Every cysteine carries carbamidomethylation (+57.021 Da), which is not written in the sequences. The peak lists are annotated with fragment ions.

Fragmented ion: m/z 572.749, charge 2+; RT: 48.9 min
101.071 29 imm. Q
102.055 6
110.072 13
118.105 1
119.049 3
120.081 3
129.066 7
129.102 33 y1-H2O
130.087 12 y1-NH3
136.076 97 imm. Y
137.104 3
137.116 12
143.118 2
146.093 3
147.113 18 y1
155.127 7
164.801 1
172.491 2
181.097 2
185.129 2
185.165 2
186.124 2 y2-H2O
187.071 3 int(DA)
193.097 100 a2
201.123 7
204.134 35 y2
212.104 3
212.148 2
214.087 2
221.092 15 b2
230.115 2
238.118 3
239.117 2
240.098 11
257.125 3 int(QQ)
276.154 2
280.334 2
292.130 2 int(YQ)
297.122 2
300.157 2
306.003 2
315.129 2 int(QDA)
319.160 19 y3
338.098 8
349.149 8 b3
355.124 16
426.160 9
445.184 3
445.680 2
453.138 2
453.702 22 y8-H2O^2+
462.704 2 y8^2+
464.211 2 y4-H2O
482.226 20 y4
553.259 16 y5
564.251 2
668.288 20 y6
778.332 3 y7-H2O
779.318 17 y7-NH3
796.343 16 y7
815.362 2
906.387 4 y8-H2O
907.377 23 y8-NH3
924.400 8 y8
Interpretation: GYQQDAYDGK
Posterior probability: 0.99
Formula: C49H69N13O19; Theoretical neutral mass: 1143.4833 Da; Cleavages seen: 8 of 9; Measured neutral mass: 1143.483 Da; Stretches of unproven order: G1-Y2

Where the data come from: Organism: Homo sapiens. Experimental condition: material: formalin-fixed paraffin-embedded tumor tissue; clinical group: diffuse large B-cell lymphoma; mixed: patient tumor and super-SILAC cell line standard; extract: tryptic peptides, strong anion exchange fractionation. The technique used to fragment the peptides was HCD.